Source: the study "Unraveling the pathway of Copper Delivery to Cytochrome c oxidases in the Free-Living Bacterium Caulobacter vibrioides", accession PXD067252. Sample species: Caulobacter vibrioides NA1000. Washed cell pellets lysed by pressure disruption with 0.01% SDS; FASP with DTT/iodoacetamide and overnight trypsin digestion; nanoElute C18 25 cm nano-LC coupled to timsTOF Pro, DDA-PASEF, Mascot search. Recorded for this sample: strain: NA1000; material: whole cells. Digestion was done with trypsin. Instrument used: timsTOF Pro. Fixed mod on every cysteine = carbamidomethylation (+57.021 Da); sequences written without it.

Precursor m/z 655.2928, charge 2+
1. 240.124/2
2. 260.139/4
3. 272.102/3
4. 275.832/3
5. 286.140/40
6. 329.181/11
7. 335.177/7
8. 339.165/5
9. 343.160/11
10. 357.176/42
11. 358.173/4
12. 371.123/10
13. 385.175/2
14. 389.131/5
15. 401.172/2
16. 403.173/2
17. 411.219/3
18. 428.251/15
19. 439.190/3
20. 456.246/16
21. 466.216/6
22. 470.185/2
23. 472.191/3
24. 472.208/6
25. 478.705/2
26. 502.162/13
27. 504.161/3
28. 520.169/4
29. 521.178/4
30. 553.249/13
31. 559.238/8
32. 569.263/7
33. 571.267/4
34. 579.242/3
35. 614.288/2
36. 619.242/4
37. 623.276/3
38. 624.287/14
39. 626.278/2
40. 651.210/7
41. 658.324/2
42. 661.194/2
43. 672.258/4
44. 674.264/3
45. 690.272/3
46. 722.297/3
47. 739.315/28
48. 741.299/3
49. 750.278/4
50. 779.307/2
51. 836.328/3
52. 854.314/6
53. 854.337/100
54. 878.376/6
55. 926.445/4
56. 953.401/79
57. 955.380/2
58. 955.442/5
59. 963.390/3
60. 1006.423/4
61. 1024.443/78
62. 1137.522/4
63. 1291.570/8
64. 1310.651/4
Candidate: GDIAVDDASMMKG (very strong, 99%)
Molecular formula: C52H88N14O21S2; Calculated mass: 1308.5690 Da; Mass error: +1.6 ppm; Protein's organism: Caulobacter vibrioides; Measured neutral mass: 1308.571 Da
Ion assignments: {"335.177": "y3", "466.216": "y4", "553.249": "y5", "624.287": "y6", "739.315": "y7", "854.337": "y8", "953.401": "y9", "1024.443": "y10", "1137.522": "y11", "569.263": "y11^2", "286.140": "b3", "357.176": "b4", "456.246": "b5", "571.267": "b6", "722.297": "y7-NH3", "836.328": "y8-H2O", "1006.423": "y10-H2O", "339.165": "b4-H2O", "329.181": "a4", "428.251": "a5", "389.131": "DDAS internal"}